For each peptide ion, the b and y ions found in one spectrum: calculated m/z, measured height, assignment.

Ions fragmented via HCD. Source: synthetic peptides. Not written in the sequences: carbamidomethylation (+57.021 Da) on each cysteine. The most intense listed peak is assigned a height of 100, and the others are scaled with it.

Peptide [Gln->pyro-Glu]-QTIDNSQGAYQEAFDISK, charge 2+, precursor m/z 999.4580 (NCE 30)
	x=147.113 y=35 = y1
	x=234.145 y=82 = y2
	x=347.229 y=28 = y3
	x=441.198 y=30 = b4
	x=462.256 y=62 = y4
	x=555.241 y=22 = b5
	x=609.324 y=33 = y5
	x=642.273 y=54 = b6
	x=680.361 y=39 = y6
	x=809.404 y=36 = y7
	x=827.353 y=64 = b8
	x=898.390 y=19 = b9
	x=937.463 y=29 = y8
	x=1100.526 y=66 = y9
	x=1171.563 y=15 = y10
	x=1228.584 y=100 = y11
	x=1356.643 y=26 = y12
	x=1443.675 y=26 = y13

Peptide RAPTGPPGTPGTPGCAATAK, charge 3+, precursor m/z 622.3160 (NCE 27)
	x=147.113 y=4 = y1
	x=290.664 y=18 = b6(2+)
	x=339.190 y=9 = b7(2+)
	x=367.701 y=10 = b8(2+)
	x=388.192 y=44 = y8(2+)
	x=418.225 y=34 = b9(2+)
	x=426.246 y=5 = b4
	x=438.716 y=9 = y9(2+)
	x=483.267 y=32 = b5
	x=495.262 y=6 = b11(2+)
	x=515.753 y=82 = y11(2+)
	x=545.786 y=9 = b12(2+)
	x=566.277 y=4 = y12(2+)
	x=580.320 y=7 = b6
	x=621.302 y=3 = y6
	x=678.324 y=7 = y7
	x=734.394 y=18 = b8
	x=775.377 y=79 = y8
	x=819.401 y=5 = y18(2+)
	x=835.442 y=100 = b9
	x=876.424 y=8 = y9
	x=933.446 y=14 = y10
	x=989.516 y=3 = b11
	x=1030.499 y=45 = y11
	x=1090.564 y=16 = b12

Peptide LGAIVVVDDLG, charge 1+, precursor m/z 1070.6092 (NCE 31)
	x=171.113 y=5 = b2
	x=189.123 y=2 = y2
	x=242.150 y=52 = b3
	x=355.234 y=50 = b4
	x=419.177 y=3 = y4
	x=454.302 y=100 = b5
	x=518.246 y=2 = y5
	x=553.371 y=66 = b6
	x=617.314 y=3 = y6
	x=652.439 y=12 = b7
	x=767.466 y=4 = b8
	x=882.493 y=13 = b9

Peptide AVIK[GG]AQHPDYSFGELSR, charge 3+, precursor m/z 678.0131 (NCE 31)
	x=171.113 y=35 = b2
	x=175.119 y=5 = y1
	x=262.151 y=2 = y2
	x=284.197 y=4 = b3
	x=375.235 y=7 = y3
	x=504.278 y=3 = y4
	x=526.335 y=4 = b4
	x=561.299 y=19 = y5
	x=585.775 y=23 = y10(2+)
	x=597.372 y=2 = b5
	x=654.304 y=23 = y11(2+)
	x=708.367 y=13 = y6
	x=718.334 y=5 = y12(2+)
	x=725.430 y=1 = b6
	x=753.852 y=43 = y13(2+)
	x=795.400 y=18 = y7
	x=862.489 y=6 = b7
	x=874.921 y=100 = y14(2+)
	x=931.463 y=81 = y15(2+)
	x=958.463 y=22 = y8
	x=980.997 y=2 = y16(2+)
	x=1073.490 y=8 = y9
	x=1170.543 y=59 = y10
	x=1307.601 y=8 = y11
	x=1435.660 y=2 = y12
	x=1506.697 y=2 = y13

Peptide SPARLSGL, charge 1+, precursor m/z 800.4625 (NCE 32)
	x=185.092 y=18 = b2
	x=256.129 y=20 = b3
	x=389.239 y=5 = y4
	x=412.230 y=100 = b4
	x=525.314 y=20 = b5
	x=545.341 y=25 = y5
	x=612.346 y=12 = b6
	x=616.378 y=16 = y6
	x=669.368 y=30 = b7
	x=713.430 y=14 = y7

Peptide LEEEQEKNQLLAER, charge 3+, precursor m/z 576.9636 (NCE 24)
	x=175.119 y=4 = y1
	x=243.134 y=37 = b2
	x=244.645 y=2 = y4(2+)
	x=301.187 y=1 = y5(2+)
	x=304.162 y=2 = y2
	x=372.177 y=5 = b3
	x=375.199 y=18 = y3
	x=422.238 y=1 = y7(2+)
	x=486.285 y=5 = y8(2+)
	x=488.283 y=41 = y4
	x=500.733 y=2 = b8(2+)
	x=501.219 y=3 = b4
	x=550.807 y=6 = y9(2+)
	x=564.762 y=19 = b9(2+)
	x=601.367 y=16 = y5
	x=614.836 y=10 = y10(2+)
	x=621.304 y=9 = b10(2+)
	x=629.278 y=2 = b5
	x=677.846 y=2 = b11(2+)
	x=679.357 y=18 = y11(2+)
	x=729.425 y=3 = y6
	x=743.878 y=100 = y12(2+)
	x=758.320 y=3 = b6
	x=808.400 y=29 = y13(2+)
	x=843.468 y=3 = y7
	x=886.415 y=2 = b7
	x=1000.458 y=2 = b8
	x=1128.517 y=3 = b9

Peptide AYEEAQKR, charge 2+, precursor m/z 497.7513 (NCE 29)
	x=175.119 y=16 = y1
	x=235.108 y=37 = b2
	x=303.214 y=3 = y2
	x=364.150 y=10 = b3
	x=380.701 y=23 = y6(2+)
	x=431.272 y=11 = y3
	x=462.233 y=52 = y7(2+)
	x=502.310 y=26 = y4
	x=631.352 y=47 = y5
	x=760.395 y=100 = y6

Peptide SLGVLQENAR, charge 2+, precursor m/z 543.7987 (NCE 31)
	x=175.119 y=5 = y1
	x=201.123 y=37 = b2
	x=246.156 y=2 = y2
	x=258.145 y=56 = b3
	x=309.154 y=2 = y5(2+)
	x=357.213 y=13 = b4
	x=360.199 y=9 = y3
	x=365.696 y=10 = y6(2+)
	x=470.297 y=2 = b5
	x=489.242 y=23 = y4
	x=617.300 y=53 = y5
	x=730.384 y=100 = y6
	x=829.453 y=10 = y7
	x=886.474 y=90 = y8

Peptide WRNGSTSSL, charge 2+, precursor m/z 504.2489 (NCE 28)
	x=132.102 y=66 = y1
	x=219.134 y=100 = y2
	x=306.166 y=8 = y3
	x=343.188 y=9 = b2
	x=457.231 y=5 = b3
	x=514.252 y=6 = b4
	x=601.284 y=23 = b5
	x=702.332 y=54 = b6
	x=789.364 y=89 = b7
	x=821.411 y=7 = y8
	x=876.396 y=79 = b8

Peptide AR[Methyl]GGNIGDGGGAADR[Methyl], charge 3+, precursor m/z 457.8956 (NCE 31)
	x=189.135 y=28 = y1
	x=223.622 y=4 = y4(2+)
	x=235.627 y=3 = b5(2+)
	x=242.161 y=1 = b2
	x=252.132 y=4 = y5(2+)
	x=280.643 y=4 = y6(2+)
	x=292.169 y=3 = b6(2+)
	x=304.162 y=12 = y2
	x=309.154 y=2 = y7(2+)
	x=320.680 y=3 = b7(2+)
	x=356.204 y=2 = b4
	x=375.199 y=54 = y3
	x=378.193 y=2 = b8(2+)
	x=446.236 y=29 = y4
	x=470.247 y=100 = b5
	x=503.257 y=48 = y5
	x=560.279 y=39 = y6
	x=583.331 y=20 = b6
	x=617.300 y=53 = y7
	x=640.353 y=23 = b7
	x=732.327 y=32 = y8
	x=755.379 y=21 = b8
	x=789.349 y=23 = y9
	x=812.401 y=5 = b9
	x=926.444 y=2 = b11

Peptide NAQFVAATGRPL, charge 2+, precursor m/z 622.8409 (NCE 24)
	x=186.087 y=12 = b2
	x=229.155 y=32 = y2
	x=314.146 y=55 = b3
	x=385.256 y=4 = y3
	x=442.277 y=26 = y4
	x=461.214 y=38 = b4
	x=508.767 y=8 = b10(2+)
	x=530.301 y=14 = y10(2+)
	x=543.325 y=30 = y5
	x=560.283 y=22 = b5
	x=614.362 y=48 = y6
	x=631.320 y=9 = b6
	x=685.399 y=100 = y7
	x=702.357 y=6 = b7
	x=784.468 y=59 = y8
	x=803.405 y=4 = b8
	x=931.536 y=60 = y9
	x=1016.527 y=25 = b10
	x=1059.595 y=11 = y10

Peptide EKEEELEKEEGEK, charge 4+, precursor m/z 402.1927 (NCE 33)
	x=147.113 y=92 = y1
	x=167.092 y=2 = y3(2+)
	x=258.145 y=42 = b2
	x=276.155 y=12 = y2
	x=321.166 y=4 = y8(3+)
	x=333.177 y=76 = y3
	x=360.182 y=50 = y6(2+)
	x=387.187 y=20 = b3
	x=407.194 y=20 = y10(3+)
	x=424.703 y=30 = y7(2+)
	x=425.198 y=14 = b10(3+)
	x=444.203 y=34 = b7(2+)
	x=462.219 y=56 = y4
	x=481.245 y=44 = y8(2+)
	x=492.907 y=4 = y12(3+)
	x=516.230 y=10 = b4
	x=545.767 y=6 = y9(2+)
	x=591.262 y=100 = y5
	x=645.273 y=6 = b5
	x=665.804 y=4 = b11(2+)
	x=719.357 y=56 = y6
	x=730.325 y=2 = b12(2+)
	x=848.400 y=22 = y7

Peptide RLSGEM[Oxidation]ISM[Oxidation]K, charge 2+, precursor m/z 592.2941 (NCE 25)
	x=147.113 y=68 = y1
	x=270.192 y=11 = b2
	x=294.148 y=62 = y2
	x=345.666 y=16 = b6(2+)
	x=357.224 y=14 = b3
	x=381.180 y=81 = y3
	x=402.208 y=16 = b7(2+)
	x=414.246 y=8 = b4
	x=445.724 y=19 = b8(2+)
	x=494.264 y=19 = y4
	x=519.241 y=11 = b9(2+)
	x=543.289 y=43 = b5
	x=641.300 y=27 = y5
	x=690.324 y=32 = b6
	x=803.408 y=100 = b7
	x=890.440 y=68 = b8
	x=1027.480 y=8 = y9
	x=1037.475 y=81 = b9

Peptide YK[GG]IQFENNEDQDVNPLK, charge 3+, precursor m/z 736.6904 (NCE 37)
	x=136.074 y=32 = imm. Y
	x=147.113 y=26 = y1
	x=260.197 y=14 = y2
	x=324.179 y=2 = b4(2+)
	x=357.250 y=100 = y3
	x=406.208 y=22 = b2
	x=471.293 y=41 = y4
	x=519.293 y=28 = b3
	x=570.361 y=26 = y5
	x=576.278 y=1 = b8(2+)
	x=647.351 y=15 = b4
	x=685.388 y=24 = y6
	x=794.420 y=10 = b5
	x=813.446 y=17 = y7
	x=923.462 y=7 = b6
	x=928.473 y=28 = y8
	x=1037.505 y=2 = b7
	x=1057.516 y=9 = y9
	x=1171.559 y=3 = y10
	x=1285.602 y=2 = y11